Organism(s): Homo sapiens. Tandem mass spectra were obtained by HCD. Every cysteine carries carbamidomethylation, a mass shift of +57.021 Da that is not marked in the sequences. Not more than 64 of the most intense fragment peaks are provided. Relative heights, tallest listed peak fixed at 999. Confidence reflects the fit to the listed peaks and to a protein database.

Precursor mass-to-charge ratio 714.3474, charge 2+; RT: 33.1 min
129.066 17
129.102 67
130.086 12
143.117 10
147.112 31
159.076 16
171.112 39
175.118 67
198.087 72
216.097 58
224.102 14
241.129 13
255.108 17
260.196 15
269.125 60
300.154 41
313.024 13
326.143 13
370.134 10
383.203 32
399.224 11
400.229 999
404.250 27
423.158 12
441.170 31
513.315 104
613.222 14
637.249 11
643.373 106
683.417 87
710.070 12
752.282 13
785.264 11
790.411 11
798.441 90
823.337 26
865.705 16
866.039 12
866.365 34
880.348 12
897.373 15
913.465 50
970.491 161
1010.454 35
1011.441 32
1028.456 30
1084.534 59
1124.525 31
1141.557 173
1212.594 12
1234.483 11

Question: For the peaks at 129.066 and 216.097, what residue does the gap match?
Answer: Gap 87.031: serine (S), residue mass 87.032.

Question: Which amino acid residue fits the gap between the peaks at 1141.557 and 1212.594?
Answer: They sit 71.037 apart, and that matches alanine (A) (residue mass 71.037).

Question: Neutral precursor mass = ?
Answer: First m/z − 1.00728, then × 2: 1426.680 Da.

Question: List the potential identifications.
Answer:
1) GASAGNGDDGLIPQR	99%

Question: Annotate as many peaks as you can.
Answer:
| m/z | ion |
|---|---|
| 175.118 | y1 |
| 400.229 | y3 |
| 513.315 | y4 |
| 683.417 | y6 |
| 798.441 | y7 |
| 913.465 | y8 |
| 970.491 | y9 |
| 1084.534 | y10 |
| 1141.557 | y11 |
| 1212.594 | y12 |
| 129.066 | b2 |
| 216.097 | b3 |
| 1028.456 | b12 |
| 383.203 | y3-NH3 |
| 1124.525 | y11-NH3 |
| 198.087 | b3-H2O |
| 269.125 | b4-H2O |
| 326.143 | b5-H2O |
| 441.170 | b6-NH3 |
| 613.222 | b8-NH3 |
| 785.264 | b10-NH3 |
| 897.373 | b11-H2O |
| 1010.454 | b12-H2O |
| 1011.441 | b12-NH3 |
| 143.117 | int(GL-CO) |
| 159.076 | int(AS) |
| 171.112 | int(GL) |
| 399.224 | int(DGLI) |

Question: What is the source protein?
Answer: POTE ankyrin domain family member B2 (POTEB2, H3BUK9), residues 399 to 413; the same sequence is also encoded elsewhere (other genes: 4).

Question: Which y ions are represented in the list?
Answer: y1, y3, y4, y6, y7, y8, y9, y10, y11 and y12.